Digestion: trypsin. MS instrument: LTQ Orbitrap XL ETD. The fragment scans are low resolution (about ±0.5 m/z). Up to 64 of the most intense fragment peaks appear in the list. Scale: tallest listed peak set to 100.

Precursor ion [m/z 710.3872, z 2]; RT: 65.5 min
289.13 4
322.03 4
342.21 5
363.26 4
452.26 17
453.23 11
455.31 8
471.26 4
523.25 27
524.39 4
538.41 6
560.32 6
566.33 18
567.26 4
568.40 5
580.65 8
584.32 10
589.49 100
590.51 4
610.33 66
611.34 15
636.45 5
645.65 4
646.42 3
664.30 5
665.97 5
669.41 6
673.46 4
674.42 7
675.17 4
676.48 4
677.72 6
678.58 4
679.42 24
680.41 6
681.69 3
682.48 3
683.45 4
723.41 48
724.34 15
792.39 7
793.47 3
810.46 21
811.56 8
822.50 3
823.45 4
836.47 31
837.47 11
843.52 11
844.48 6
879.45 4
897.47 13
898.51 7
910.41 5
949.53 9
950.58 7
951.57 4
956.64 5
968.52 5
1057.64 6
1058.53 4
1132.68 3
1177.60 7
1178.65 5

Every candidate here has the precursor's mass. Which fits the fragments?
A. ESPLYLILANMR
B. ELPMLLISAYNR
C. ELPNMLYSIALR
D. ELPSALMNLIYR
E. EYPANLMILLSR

The answer is B. The b and y ion matches total 2 for A, 15 for B, 4 for C, 5 for D and 1 for E.

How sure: 0.99
Labelled peaks:
289.13,y2
452.26,y3
471.26,b4
523.25,y4
524.39,y4 isotope
566.33,b5-H2O
567.26,b5-H2O isotope
584.32,b5
589.49,y10 2+
610.33,y5
611.34,y5 isotope
669.41,a6
679.42,b6-H2O
680.41,b6-H2O isotope
723.41,y6
724.34,y6 isotope
792.39,b7-H2O
793.47,b7-H2O isotope
810.46,b7
811.56,b7 isotope
836.47,y7
837.47,y7 isotope
879.45,b8-H2O
897.47,b8
898.51,b8 isotope
949.53,y8
968.52,b9
1177.60,y10
1178.65,y10 isotope